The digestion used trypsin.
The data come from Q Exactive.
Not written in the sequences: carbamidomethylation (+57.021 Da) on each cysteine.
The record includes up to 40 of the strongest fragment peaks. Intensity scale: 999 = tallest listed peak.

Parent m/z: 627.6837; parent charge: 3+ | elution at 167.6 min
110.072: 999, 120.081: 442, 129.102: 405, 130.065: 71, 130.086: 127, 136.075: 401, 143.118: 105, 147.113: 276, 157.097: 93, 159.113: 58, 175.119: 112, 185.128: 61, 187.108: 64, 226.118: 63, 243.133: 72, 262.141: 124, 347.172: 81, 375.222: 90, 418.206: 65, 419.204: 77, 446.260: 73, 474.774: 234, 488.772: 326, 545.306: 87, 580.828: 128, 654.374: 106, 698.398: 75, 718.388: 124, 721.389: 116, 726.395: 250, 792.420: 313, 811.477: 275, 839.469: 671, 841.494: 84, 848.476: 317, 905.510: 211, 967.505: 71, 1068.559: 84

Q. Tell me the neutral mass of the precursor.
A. First m/z − 1.00728, then × 3: 1880.029 Da.

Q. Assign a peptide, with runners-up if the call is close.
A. FDRPPLLHLAFQALDK
Est. probability: 0.99

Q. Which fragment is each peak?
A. imm(H) = 110.072; b7 = 839.469; imm(F) = 120.081; y1-H2O = 129.102; b8²⁺ = 488.772; y7 = 792.420; y1 = 147.113; a7 = 811.477; b6 = 726.395; y8 = 905.510; b10²⁺ = 580.828; y1-NH3 = 130.086; b12²⁺ = 718.388; y2 = 262.141; y6 = 721.389; b11²⁺ = 654.374; y3 = 375.222; b9²⁺ = 545.306; int(AFQ) = 347.172; b3 = 419.204; a6 = 698.398; y4 = 446.260; int(AFQA) = 418.206; int(LA) = 185.128

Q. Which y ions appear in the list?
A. y1, y2, y3, y4, y6, y7 and y8.

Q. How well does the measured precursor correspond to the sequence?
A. Taking 627.6842 as the calculated m/z, the error equals -0.8 ppm.

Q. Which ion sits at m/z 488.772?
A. m/z 488.772 = b8²⁺; the first 8 residues (FDRPPLLH), charge 2+.